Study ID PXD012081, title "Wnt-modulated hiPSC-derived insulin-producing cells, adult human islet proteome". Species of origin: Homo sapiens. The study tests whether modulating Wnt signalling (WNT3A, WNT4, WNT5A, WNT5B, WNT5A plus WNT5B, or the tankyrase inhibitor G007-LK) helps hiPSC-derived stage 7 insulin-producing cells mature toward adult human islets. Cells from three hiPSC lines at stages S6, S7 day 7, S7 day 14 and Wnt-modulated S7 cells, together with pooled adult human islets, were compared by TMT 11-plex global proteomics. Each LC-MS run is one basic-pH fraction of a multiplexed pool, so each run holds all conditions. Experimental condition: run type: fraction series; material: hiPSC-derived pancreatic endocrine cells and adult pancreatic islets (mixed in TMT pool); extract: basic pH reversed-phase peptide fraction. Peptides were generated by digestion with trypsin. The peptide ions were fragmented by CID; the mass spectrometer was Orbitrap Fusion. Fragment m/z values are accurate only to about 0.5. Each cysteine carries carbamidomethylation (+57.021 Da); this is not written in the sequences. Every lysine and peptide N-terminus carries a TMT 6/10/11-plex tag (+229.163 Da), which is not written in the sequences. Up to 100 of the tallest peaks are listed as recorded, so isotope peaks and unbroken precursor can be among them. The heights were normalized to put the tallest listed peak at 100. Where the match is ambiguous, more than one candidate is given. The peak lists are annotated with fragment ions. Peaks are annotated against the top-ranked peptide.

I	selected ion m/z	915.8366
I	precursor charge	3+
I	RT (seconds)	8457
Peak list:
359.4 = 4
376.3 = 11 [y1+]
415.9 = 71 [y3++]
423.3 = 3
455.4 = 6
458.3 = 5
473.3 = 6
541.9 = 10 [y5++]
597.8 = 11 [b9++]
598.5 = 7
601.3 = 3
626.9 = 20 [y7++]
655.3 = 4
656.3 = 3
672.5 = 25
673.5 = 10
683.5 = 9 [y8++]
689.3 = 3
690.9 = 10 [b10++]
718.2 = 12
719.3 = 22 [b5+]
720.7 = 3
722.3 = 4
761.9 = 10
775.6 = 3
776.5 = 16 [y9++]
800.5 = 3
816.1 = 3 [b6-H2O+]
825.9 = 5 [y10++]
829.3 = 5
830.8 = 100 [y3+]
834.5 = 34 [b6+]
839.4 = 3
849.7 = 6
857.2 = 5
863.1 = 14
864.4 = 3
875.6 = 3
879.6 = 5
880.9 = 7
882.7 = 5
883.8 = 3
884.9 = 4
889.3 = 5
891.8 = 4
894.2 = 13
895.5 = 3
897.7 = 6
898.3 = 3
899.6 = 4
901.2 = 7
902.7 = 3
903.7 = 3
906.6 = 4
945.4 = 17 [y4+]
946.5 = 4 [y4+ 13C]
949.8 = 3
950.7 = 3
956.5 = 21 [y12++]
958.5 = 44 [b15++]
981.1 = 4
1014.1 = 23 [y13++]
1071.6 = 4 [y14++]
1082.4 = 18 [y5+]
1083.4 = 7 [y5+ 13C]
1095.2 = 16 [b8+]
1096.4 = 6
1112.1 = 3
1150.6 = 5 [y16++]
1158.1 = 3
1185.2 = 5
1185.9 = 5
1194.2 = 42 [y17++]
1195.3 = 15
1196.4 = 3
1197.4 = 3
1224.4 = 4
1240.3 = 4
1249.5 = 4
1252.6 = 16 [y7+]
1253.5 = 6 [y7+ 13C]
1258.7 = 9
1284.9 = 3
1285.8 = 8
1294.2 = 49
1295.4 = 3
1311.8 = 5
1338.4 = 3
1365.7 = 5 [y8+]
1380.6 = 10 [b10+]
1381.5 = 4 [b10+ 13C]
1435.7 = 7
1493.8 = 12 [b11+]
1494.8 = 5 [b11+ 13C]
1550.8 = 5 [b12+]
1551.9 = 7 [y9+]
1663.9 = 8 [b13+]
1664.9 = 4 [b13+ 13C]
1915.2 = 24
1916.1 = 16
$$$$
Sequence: ESGTDDFNVWIGLHDPKK, probability 99%
Modified residues: only the fixed ones | Calculated monoisotopic mass: 2744.4742 Da | Error: +5.0 ppm | Bond coverage: 14 of 17 | Protein's organism: Homo sapiens | Residues the ladder does not order: G3-T4, F7-N8, P16-K17